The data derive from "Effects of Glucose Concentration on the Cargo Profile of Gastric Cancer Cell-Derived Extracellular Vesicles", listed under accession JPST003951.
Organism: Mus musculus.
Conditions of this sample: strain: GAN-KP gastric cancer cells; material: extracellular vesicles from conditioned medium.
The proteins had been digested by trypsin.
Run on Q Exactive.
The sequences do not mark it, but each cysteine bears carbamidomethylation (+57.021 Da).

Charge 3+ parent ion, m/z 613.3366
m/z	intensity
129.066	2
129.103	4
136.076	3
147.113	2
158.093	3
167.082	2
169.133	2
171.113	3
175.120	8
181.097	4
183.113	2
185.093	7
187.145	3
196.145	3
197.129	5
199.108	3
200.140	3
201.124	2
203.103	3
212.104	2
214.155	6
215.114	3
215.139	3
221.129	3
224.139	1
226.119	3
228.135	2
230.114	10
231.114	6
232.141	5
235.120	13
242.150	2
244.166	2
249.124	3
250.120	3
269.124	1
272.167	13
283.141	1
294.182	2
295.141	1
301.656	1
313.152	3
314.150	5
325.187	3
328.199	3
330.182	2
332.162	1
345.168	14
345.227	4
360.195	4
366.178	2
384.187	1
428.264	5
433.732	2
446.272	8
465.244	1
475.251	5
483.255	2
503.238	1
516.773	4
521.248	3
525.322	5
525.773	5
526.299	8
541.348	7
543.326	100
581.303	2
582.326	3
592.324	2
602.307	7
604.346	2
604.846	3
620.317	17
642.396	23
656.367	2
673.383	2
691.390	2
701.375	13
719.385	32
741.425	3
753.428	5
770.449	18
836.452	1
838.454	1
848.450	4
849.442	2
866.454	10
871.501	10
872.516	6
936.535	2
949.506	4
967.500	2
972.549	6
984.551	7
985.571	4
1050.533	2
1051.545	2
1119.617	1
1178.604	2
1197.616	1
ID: HPQGTVVFTTQVPTLGR (confident)
Modified residues: none
Precursor error: +1.8 ppm
Matched intensity: 81%
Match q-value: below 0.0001
Organism: Mus musculus
Precursor neutral mass: 1836.988 Da
Stretches of unproven order: H1-P2, Q3-T5
Assigned peaks:
ion	m/z
y(1)-NH3+	158.093
internal-VP-CO	169.133
internal-LG	171.113
y(1)+	175.120
internal-PT-H2O	181.097
internal-TV-H2O	183.113
internal-TT-H2O	185.093
internal-TL-CO	187.145
internal-VP	197.129
internal-PT	199.108
internal-QV-CO	200.140
internal-TV	201.124
internal-TT	203.103
internal-TQ-H2O	212.104
y(2)-NH3+	215.114
internal-TL	215.139
internal-FT-CO	221.129
internal-PQ	226.119
internal-QV	228.135
internal-TQ	230.114
internal-FT-H2O	231.114
y(2)+	232.141
b(2)+	235.120
internal-FT	249.124
y(5)++	272.167
internal-PQG	283.141
b(6)-H2O++	301.656
internal-QVP	325.187
y(3)-NH3+	328.199
b(3)-H2O+	345.168
y(3)+	345.227
b(7)++	360.195
internal-PQGT	384.187
y(4)-H2O+	428.264
b(8)++	433.732
y(4)+	446.272
b(9)-H2O++	475.251
internal-PQGTV	483.255
b(5)-H2O+	503.238
b(5)+	521.248
b(10)-H2O++	525.773
y(5)-NH3+	526.299
y(5)+	543.326
internal-PQGTVV	582.326
a(6)+	592.324
b(6)-H2O+	602.307
b(6)+	620.317
y(6)+	642.396
a(7)+	691.390
b(7)-H2O+	701.375
b(7)+	719.385
y(7)-NH3+	753.428
y(7)+	770.449
a(8)+	838.454
b(8)-H2O+	848.450
b(8)+	866.454
y(8)+	871.501
b(9)+	967.500
y(9)+	972.549
b(10)-H2O+	1050.533
b(10)-H2O+ isotope	1051.545
y(10)+	1119.617
b(11)-H2O+	1178.604